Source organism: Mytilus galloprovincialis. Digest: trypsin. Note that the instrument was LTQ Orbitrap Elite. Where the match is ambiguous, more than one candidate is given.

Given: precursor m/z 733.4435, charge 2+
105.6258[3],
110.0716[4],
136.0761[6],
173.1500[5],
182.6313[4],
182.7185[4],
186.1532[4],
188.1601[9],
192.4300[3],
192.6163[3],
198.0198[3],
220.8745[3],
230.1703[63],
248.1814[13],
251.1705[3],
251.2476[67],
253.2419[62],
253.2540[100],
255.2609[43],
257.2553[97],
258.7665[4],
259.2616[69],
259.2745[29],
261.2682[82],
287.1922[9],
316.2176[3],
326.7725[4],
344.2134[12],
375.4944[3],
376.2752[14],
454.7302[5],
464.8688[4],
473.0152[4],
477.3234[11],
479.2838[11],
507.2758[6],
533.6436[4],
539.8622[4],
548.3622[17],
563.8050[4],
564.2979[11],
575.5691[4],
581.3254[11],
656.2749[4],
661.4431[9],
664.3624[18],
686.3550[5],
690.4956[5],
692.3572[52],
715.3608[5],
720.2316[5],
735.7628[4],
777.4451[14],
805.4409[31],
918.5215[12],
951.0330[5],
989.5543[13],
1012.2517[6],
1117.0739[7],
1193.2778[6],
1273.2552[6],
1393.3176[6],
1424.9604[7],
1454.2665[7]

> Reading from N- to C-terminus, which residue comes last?
K, that is, lysine.

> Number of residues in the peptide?
10 residues in total.

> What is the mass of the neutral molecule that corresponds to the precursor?
First m/z − 1.00728, then × 2: 1464.872 Da.

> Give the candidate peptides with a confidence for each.
(tmt)-GGYGQIIATK(tmt) (99%)

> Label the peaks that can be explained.
Y immonium at 136.0761, intact tag at 230.1703, b1 at 287.1922, a2 at 316.2176, b2 at 344.2134, y1 at 376.2752, y2 at 477.3234, a3 at 479.2838, b3 at 507.2758, y3 at 548.3622, b4 at 564.2979, y4 at 661.4431, a5 at 664.3624, b5 at 692.3572, a6 at 777.4451, b6 at 805.4409, b7 at 918.5215, b8 at 989.5543

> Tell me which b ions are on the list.
b1, b2, b3, b4, b5, b6, b7 and b8.